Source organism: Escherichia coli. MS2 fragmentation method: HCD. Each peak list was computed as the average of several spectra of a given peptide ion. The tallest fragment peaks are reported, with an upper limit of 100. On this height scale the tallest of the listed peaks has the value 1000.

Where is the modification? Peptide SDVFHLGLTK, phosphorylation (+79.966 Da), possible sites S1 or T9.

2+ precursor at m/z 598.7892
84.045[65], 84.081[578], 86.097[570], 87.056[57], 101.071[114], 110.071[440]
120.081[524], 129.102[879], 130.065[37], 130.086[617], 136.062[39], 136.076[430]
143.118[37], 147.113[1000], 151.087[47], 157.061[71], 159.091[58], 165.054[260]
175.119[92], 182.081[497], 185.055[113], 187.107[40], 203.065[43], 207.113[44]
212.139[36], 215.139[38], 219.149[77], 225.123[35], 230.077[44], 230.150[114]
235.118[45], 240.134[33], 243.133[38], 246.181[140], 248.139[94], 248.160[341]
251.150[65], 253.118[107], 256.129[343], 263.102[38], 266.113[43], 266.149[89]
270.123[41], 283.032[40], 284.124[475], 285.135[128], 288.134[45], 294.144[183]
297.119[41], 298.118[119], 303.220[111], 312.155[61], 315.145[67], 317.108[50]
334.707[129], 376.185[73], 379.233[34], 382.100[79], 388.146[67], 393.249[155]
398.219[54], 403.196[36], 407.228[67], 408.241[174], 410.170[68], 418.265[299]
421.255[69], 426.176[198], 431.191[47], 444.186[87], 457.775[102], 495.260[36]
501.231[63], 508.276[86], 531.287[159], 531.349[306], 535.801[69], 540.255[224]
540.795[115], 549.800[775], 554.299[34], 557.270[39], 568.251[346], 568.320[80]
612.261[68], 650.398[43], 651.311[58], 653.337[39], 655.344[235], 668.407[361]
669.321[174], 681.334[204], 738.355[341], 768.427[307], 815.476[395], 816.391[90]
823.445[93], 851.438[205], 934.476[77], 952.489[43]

y2 at 248.160, y6 at 668.407 and y7 at 815.476 can be matched with the modification on S1, but not with it on T9. S1 is the site: S[Phospho]DVFHLGLTK.

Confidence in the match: 99%
Ion assignments: 147.113 y1; 129.102 y1-H2O; 549.800 precursor-H3PO4 2+; 130.086 y1-NH3; 84.081 K-NH3 immonium; 86.097 L/I immonium; 120.081 F immonium; 284.124 b3-H3PO4; 110.071 H immonium; 815.476 y7; 668.407 y6; 568.251 b5-H3PO4; 738.355 b7-H3PO4; 248.160 y2; 531.349 y5; 418.265 y4; 851.438 b8-H3PO4; 681.334 b6-H3PO4; 408.241 y7 2+; 334.707 y6 2+; 285.135 int(FH); 230.150 y2-H2O; 185.055 b2-H3PO4; 457.775 y8 2+; 382.100 b3; 421.255 int(HLGL); 251.150 int(HL); 398.219 int(FHL); 431.191 b4-H3PO4; 952.489 b9-H3PO4; 650.398 y6-H2O; 283.032 b2; 215.139 int(LT)